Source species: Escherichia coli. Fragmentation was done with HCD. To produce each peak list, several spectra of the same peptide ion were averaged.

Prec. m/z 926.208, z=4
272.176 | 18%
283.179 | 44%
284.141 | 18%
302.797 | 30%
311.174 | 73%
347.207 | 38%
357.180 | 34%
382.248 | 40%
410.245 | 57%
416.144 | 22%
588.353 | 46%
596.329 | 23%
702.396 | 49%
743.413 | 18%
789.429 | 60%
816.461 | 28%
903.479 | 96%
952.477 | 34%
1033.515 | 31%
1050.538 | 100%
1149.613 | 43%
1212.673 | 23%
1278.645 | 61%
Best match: GGPVVWLSEADAKDLGIADN[Deamidated]DWIEVFNSNGALTAR 0.90
Formula: C164H249N43O55
Monoisotopic mass: 3700.8009 Da
Intensity explained: 81%
Source protein: Respiratory nitrate reductase 1 alpha chain (narG, P09152)
Residues: 1114-1148
Taxon: Escherichia coli
Matched peaks:
ion	m/z
a4+	283.18
b4+	311.17
y3+	347.21
internal-GIAD	357.18
a5+	382.25
b5+	410.25
y6+	588.35
b6+	596.33
y7+	702.40
y8+	789.43
y9+	903.48
y10-NH3+	1033.52
y10+	1050.54
y11+	1149.61
y12+	1278.65